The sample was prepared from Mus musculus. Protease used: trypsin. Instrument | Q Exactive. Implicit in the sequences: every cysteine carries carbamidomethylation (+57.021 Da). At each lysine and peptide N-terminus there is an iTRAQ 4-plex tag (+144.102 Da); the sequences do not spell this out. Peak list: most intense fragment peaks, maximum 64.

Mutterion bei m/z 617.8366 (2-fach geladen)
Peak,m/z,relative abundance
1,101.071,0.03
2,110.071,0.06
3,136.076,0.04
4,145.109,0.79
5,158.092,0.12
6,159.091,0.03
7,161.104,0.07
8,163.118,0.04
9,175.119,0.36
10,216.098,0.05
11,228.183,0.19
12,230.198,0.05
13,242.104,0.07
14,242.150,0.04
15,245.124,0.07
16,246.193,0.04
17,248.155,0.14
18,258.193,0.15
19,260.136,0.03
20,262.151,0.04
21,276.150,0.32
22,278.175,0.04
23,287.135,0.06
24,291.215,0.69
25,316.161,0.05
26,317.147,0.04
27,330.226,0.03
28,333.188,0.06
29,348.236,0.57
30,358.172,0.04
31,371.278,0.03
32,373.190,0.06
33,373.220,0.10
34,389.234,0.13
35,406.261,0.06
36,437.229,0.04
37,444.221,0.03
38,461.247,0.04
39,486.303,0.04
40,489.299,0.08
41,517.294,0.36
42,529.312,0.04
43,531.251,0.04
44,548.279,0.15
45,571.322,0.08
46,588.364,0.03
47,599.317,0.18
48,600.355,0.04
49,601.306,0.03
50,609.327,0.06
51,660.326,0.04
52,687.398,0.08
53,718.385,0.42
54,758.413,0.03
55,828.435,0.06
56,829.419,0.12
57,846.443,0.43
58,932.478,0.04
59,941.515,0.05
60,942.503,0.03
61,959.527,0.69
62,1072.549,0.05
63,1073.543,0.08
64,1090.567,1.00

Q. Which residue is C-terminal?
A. R (arginine).

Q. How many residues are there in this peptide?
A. Length: 10 residues.

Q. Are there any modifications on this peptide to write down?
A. The answer is no.

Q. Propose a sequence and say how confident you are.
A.
1. MLQVASQASR [99%]

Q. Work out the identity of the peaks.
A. 101.071: immonium Q, 145.109: cleaved tag, 158.092: y1-NH3+, 175.119: y1+, 216.098: SQ internal, 242.150: LQ internal, 245.124: y2-NH3+, 248.155: a1+, 262.151: y2+, 276.150: b1+, 287.135: ASQ internal, 316.161: y3-NH3+, 333.188: y3+, 358.172: ASQA internal, 389.234: b2+, 444.221: y4-NH3+, 461.247: y4+, 489.299: a3+, 517.294: b3+, 531.251: y5-NH3+, 548.279: y5+, 601.306: y6-H2O+, 609.327: p-NH3++, 687.398: b5+, 718.385: y7+, 828.435: y8-H2O+, 829.419: y8-NH3+, 846.443: y8+, 941.515: y9-H2O+, 942.503: y9-NH3+, 959.527: y9+

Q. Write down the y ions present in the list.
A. y1, y2, y3, y4, y5, y7, y8 and y9.

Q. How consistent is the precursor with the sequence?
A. Theory gives m/z 617.8383; the error is then -2.8 ppm.

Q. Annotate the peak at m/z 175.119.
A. The ion observed at m/z 175.119 is y1+. It represents the last residue (R), charge 1+.

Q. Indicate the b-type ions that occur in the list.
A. b1, b2, b3 and b5.